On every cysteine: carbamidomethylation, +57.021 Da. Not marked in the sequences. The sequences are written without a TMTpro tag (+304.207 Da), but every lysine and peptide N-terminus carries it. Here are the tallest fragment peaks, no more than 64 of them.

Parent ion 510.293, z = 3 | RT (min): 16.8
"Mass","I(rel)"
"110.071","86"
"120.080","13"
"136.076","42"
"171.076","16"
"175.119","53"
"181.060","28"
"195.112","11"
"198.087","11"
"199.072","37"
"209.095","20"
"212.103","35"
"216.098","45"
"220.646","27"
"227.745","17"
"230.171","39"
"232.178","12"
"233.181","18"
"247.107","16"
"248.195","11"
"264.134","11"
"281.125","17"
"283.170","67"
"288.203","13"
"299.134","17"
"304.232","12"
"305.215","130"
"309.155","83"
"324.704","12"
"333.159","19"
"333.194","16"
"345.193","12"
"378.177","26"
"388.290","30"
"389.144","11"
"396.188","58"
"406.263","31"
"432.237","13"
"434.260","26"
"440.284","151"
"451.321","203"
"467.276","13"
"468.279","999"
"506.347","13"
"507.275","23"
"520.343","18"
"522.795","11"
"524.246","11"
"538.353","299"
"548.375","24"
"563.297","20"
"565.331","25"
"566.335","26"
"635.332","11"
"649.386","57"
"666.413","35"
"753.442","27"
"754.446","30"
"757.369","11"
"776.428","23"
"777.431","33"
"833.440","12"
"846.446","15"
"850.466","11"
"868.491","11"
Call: YPPNSQSK, probability 99%
Molecular formula: C56[13C]14H111N13[15N]4O20
Monoisotopic mass: 1527.8542 Da
Share of listed intensity explained: 71%
Cleavages seen: 6 of 7
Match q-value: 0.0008
From protein: Aldehyde dehydrogenase family 3 member A2 (ALDH3A2, P51648)
Protein positions: 440-447
Species: Homo sapiens
Measured neutral mass: 1527.857 Da
Stretches of unproven order: P3-N4
Peak identities: imm. Y = 136.08, int(PP) = 195.11, int(SQ-H2O) = 198.09, int(PN) = 212.10, int(SQ) = 216.10, int(PNS-H2O) = 281.13, int(PNS) = 299.13, intact tag = 305.22, int(PPN) = 309.16, y_3-H2O(2+) = 324.70, int(PPNS) = 396.19, a_1 = 440.28, y_1 = 451.32, b_1 = 468.28, y_2-H2O = 520.34, int(PPNSQ) = 524.25, y_2 = 538.35, b_2 = 565.33, y_3-NH3 = 649.39, y_3 = 666.41, y_4 = 753.44, b_4 = 776.43, y_5-NH3 = 850.47

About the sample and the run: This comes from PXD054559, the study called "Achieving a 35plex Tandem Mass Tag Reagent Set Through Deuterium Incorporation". This sample is of Homo sapiens origin. Experimental condition: material: cells. Proteolytic enzyme: trypsin. Fragmented by HCD.